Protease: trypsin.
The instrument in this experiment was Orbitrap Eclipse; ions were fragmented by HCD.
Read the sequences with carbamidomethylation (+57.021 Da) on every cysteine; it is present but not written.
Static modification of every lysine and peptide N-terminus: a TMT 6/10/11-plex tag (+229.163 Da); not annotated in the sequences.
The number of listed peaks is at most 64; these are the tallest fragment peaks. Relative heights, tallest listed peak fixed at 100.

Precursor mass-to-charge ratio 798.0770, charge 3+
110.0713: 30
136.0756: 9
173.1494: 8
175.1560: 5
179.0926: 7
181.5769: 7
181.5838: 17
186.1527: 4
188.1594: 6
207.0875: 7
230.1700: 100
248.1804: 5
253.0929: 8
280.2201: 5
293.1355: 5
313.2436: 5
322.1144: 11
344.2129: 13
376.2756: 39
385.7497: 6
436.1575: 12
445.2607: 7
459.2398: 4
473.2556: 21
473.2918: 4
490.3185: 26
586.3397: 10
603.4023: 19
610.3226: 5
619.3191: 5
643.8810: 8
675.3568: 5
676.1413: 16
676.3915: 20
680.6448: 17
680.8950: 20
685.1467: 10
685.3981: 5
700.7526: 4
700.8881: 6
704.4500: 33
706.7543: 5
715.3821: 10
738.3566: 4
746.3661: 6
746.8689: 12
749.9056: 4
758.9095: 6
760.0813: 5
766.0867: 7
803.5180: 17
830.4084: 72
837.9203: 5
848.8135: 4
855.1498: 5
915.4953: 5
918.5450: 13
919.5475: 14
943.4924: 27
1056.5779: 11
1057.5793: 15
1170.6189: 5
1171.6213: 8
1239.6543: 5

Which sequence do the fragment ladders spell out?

The precursor is at m/z 798.0770, its charge is 3+, and its neutral mass is 2391.209 Da.

y ions, from the C-terminus, starting at water plus a proton (19.018):
y1 376.2756: +357.2578 = K(+229.16)
y2 490.3185: +114.0429 = N
y3 603.4023: +113.0838 = L/I
y4 704.4500: +101.0477 = T
y5 803.5180: +99.0680 = V
y6 918.5450: +115.0270 = D
From the final y ion to the whole peptide (MH+): 1473.67 = an unresolved gap

From a start of one proton (1.007), the b ions read from the N-terminal end:
b1 344.2129: +343.2056 = N with the terminal +229.16
b2 473.2556: +129.0427 = E
b3 586.3397: +113.0841 = L/I
b4 715.3821: +129.0424 = E
b5 830.4084: +115.0263 = D
b6 943.4924: +113.0840 = L/I
b7 1056.5779: +113.0855 = L/I
b8 1170.6189: +114.0410 = N

From b 1170.6189, y 918.5450 and the neutral mass: 304.06 = an unresolved gap

Result: NELEDLLN<304.06>DVTLNK, incomplete where a mass is shown. Each L may be isoleucine.

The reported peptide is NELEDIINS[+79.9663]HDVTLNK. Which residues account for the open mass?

304.06 = S[+79.9663]H (calculated 304.057)
Total: 2391.209 Da calculated, 2391.209 Da from the precursor.

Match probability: 99%
Fragment matches:
  110.0713 H immonium
  230.1700 whole tag
  253.0929 int HD
  344.2129 b1+
  376.2756 y1+
  445.2607 a2+
  473.2556 b2+
  473.2918 y2-NH3+
  490.3185 y2+
  586.3397 b3+
  603.4023 y3+
  704.4500 y4+
  715.3821 b4+
  746.3661 b11-H3PO4++
  803.5180 y5+
  830.4084 b5+
  915.4953 a6+
  918.5450 y6+
  919.5475 y6+ M+1
  943.4924 b6+
  1056.5779 b7+
  1170.6189 b8+
  1171.6213 b8+ M+1